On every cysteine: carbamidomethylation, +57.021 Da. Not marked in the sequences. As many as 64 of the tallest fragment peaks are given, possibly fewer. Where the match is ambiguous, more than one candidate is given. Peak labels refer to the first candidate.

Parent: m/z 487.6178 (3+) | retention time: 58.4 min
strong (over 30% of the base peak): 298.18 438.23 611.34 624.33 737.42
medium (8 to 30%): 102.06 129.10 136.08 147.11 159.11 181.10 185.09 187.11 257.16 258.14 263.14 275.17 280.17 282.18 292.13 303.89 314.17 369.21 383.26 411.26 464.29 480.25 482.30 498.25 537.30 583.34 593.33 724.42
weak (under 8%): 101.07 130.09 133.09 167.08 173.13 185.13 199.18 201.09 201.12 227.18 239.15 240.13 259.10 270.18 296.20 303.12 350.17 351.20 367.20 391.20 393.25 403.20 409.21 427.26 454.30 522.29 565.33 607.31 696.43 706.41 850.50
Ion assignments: y1 +K 147.11, y2 +Q 275.17, y3 +Y 438.23, y4 +V 537.30, y5 +S 624.33, y6 +L 737.42, y6²⁺ 369.21, y7 +I 850.50, b2 +PS 185.09, b3 +I 298.18, b4 +I 411.26, b5 +A 482.30, b6 +E 611.34, b7 +I 724.42, y1-H2O 129.10, y1-NH3 130.09, y2-H2O 257.16, y2-NH3 258.14, y5-NH3 607.31, b2-H2O 167.08, b3-H2O 280.17, b4-H2O 393.25, b5-H2O 464.29, b6-H2O 593.33, b7-H2O 706.41, a3 270.18, a4 383.26, a5 454.30, a6 583.34, a7 696.43, int SV-CO 159.11, int SI-CO 173.13, int IA 185.13, int SV 187.11, int II-CO 199.18, int AE 201.09, int SI 201.12, int II 227.18, int VY 263.14, int YQ 292.13, int IAE 314.17, int SVY 350.17, int VYQ 391.20, int IIAE 427.26, Q immonium 101.07, E immonium 102.06, Y immonium 136.08
Possible sequences:
- PSIIAEILSVYQK [confident, 99%]
PTMs: none
Calculated mass: 1459.8286 Da
Intensity explained: 88%
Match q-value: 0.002
Protein: Acetyl-coenzyme A synthetase 2-like, mitochondrial (ACSS1, Q9NUB1)
Species: Homo sapiens
Measured neutral mass: 1459.832 Da

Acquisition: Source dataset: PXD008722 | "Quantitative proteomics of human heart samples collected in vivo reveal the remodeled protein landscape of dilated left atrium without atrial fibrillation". The origin of the sample is Homo sapiens. Sample conditions: material: right atrium biopsy; clinical group: mitral valve regurgitation; fraction: 2. Digestion of the proteins employed trypsin. Run on Q Exactive, fragmented with HCD.